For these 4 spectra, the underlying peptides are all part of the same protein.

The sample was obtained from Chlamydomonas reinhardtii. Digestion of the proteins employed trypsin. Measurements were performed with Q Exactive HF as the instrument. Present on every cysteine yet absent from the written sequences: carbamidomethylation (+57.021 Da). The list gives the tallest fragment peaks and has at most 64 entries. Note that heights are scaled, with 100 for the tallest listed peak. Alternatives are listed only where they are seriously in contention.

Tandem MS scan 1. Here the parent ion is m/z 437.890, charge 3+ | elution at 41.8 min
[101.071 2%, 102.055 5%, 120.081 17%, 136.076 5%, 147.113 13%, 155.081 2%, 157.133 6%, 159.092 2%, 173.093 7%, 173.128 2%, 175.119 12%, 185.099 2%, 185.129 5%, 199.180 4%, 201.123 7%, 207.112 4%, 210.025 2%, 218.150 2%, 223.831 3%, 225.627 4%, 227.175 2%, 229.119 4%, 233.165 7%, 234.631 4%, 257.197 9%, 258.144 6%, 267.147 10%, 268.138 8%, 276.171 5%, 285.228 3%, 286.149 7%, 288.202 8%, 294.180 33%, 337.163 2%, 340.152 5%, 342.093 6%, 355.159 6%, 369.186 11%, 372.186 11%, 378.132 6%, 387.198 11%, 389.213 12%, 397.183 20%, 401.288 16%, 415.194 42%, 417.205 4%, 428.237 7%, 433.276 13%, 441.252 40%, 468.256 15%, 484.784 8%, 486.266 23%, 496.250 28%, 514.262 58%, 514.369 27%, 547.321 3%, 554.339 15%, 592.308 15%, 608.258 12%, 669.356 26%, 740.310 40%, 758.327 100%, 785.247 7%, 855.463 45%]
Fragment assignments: 147.113 y1, 294.180 y2, 441.252 y3, 554.339 y4, 669.356 y5, 286.149 b2, 415.194 b3, 514.262 b4, 758.327 b6, 276.171 y2-H2O, 268.138 b2-H2O, 397.183 b3-H2O, 496.250 b4-H2O, 740.310 b6-H2O, 102.055 a1, 387.198 a3, 486.266 a4, 201.123 EV-CO internal, 229.119 EV internal, 120.081 immonium F
First choice: EREVEDLFFK (confidence 99%)

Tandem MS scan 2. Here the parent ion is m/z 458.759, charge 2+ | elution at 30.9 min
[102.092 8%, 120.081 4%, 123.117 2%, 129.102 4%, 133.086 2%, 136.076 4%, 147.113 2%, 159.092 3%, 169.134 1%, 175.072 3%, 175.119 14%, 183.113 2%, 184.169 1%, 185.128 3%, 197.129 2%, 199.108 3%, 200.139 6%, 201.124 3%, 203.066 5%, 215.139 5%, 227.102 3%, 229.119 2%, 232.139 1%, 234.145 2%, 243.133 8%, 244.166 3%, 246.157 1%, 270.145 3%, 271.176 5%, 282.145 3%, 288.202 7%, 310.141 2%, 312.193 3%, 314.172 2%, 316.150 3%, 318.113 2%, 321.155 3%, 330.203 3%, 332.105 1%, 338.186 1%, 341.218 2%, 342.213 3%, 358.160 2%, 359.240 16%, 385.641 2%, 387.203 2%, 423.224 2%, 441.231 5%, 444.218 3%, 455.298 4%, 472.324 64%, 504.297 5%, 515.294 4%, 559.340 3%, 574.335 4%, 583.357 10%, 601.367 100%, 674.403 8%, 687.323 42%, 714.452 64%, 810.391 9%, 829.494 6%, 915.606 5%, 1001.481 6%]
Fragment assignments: 175.119 y1, 288.202 y2, 359.240 y3, 472.324 y4, 601.367 y5, 714.452 y6, 203.066 b2, 316.150 b3, 271.176 y2-NH3, 342.213 y3-NH3, 455.298 y4-NH3, 583.357 y5-H2O, 175.072 a2, 185.128 LA internal, 201.124 DL-CO internal, 215.139 LE-CO internal, 229.119 DL internal, 243.133 LE internal, 314.172 ELA internal, 358.160 DLE internal
First choice: SDLELALR (confidence 99%)

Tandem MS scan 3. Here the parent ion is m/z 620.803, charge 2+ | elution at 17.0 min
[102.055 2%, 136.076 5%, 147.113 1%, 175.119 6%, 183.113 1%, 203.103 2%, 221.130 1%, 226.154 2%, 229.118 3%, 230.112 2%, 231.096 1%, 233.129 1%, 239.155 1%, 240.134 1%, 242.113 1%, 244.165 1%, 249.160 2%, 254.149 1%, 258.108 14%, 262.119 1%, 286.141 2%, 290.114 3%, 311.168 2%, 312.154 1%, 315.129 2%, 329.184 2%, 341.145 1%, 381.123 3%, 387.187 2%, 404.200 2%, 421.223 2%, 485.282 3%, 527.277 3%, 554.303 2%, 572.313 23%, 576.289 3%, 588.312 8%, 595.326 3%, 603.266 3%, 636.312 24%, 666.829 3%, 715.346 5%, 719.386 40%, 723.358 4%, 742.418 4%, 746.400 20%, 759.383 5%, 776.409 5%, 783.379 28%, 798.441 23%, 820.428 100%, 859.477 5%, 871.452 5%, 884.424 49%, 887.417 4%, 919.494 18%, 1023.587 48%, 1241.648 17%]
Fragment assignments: 175.119 y1, 421.223 y3, 636.312 y5, 783.379 y6, 884.424 y7, 258.108 b3, 404.200 y3-NH3, 485.282 y4-CH4SO, 572.313 y5-CH4SO, 719.386 y6-CH4SO, 820.428 y7-CH4SO, 919.494 y8-CH4SO, 230.112 a3, 286.141 GEV internal, 387.187 GEVT internal, 102.055 immonium E
First choice: AGEVTFSQVM(ox)R (confidence 99%)

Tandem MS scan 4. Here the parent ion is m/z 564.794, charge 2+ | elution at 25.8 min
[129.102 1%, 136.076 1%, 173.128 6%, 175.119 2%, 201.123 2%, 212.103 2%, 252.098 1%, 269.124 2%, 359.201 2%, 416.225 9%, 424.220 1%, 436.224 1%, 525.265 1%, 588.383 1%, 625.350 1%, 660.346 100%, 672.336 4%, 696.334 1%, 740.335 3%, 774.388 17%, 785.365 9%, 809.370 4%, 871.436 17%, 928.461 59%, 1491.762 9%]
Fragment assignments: 175.119 y1, 359.201 y3, 416.225 y4, 660.346 y6, 774.388 y7, 871.436 y8, 436.224 y8^2+, 928.461 y9, 201.123 b2, 696.334 b7-NH3, 173.128 a2, 212.103 PN internal, 269.124 GPN internal
First choice: SLGPNPFGPSR (confidence 99%)

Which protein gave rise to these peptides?
RRM domain-containing protein (CHLRE_01g026450v5, A8HQ72).

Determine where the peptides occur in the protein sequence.
EREVEDLFFK (17-26), SLGPNPFGPSR (155-165), AGEVTFSQVMR (192-202), SDLELALR (217-224).

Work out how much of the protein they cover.
Coverage by residue: 40 of 338 (12%).